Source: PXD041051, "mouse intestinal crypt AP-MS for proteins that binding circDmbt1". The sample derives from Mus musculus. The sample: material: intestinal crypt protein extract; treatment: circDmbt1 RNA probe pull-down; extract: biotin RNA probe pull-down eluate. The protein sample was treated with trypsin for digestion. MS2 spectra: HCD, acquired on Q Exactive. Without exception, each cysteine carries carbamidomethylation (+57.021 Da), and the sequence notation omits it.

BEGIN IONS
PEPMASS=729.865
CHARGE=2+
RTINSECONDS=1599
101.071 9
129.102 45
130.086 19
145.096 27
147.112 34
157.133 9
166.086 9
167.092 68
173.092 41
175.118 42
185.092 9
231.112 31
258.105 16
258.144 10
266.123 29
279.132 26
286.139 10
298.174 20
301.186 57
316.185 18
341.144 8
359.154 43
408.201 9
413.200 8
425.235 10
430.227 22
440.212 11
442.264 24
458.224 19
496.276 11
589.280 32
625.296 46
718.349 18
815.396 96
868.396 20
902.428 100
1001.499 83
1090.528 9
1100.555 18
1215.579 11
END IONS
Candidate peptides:
1. TAADVVSPGANSVDR | confident, 99%
Theoretical neutral mass: 1457.7110 Da | Species: Mus musculus | Neutral mass: 1457.715 Da | Order taken from the database: T1-A2, G9-D14
Labelled peaks: 145.096 a(2), 173.092 b(2), 175.118 y(1), 185.092 int. SP, 258.105 int. AAD, 286.139 int. ADV, 341.144 b(4)-H2O, 359.154 b(4), 408.201 y(8)²⁺, 430.227 a(5), 440.212 b(5)-H2O, 458.224 b(5), 718.349 y(7), 815.396 y(8), 902.428 y(9), 1001.499 y(10), 1100.555 y(11), 1215.579 y(12)